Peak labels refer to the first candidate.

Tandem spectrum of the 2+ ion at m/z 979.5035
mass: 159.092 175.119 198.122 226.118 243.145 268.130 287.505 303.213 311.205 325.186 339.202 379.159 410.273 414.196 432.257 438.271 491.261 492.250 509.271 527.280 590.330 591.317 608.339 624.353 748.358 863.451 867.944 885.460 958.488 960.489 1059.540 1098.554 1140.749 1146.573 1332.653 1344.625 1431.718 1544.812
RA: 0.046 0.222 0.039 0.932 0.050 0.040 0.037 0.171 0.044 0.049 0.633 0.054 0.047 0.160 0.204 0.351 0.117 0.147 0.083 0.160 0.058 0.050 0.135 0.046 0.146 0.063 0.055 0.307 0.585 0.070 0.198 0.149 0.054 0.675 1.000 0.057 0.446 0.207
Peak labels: immonium W (159.092), y1 (175.119), PQ-CO internal (198.122), PQ internal (226.118), b3-H2O (268.130), y2 (303.213), PQL internal (339.202), b4 (414.196), y3 (432.257), PQLV internal (438.271), b5-H2O (509.271), b5 (527.280), b6-H2O (608.339), PQLVW internal (624.353), y7 (748.358), y16++ (885.460), y9 (958.488), y10 (1059.540), y11 (1146.573), y12 (1332.653), y13 (1431.718), y14 (1544.812)
First choice: STPQLVWSTPIGSGDEKR [very high, 99%]
Molecular formula: C85H136N24O29 | Theoretical neutral mass: 1956.9905 Da | Mass error: +1.0 ppm | Explained intensity: 86% | Backbone bonds with an ion: 11 of 17 | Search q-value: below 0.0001 | Protein match: PQQ enzyme repeat family protein (SPO2329, Q5LR03) | Location: 69-86 | Observed mass: 1956.992 Da | Order not fixed by the main ion series: S1-T2, P3-Q4, P10-I11, G12-D15

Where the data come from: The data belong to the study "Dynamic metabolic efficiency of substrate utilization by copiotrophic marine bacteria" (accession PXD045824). Organisms in this study: Alteromonas macleodii and Ruegeria pomeroyi DSS-3. Sample conditions: strain: DSS-3; material: cells; medium: acetate. The protein sample was treated with trypsin for digestion. The spectra were recorded on Orbitrap Fusion.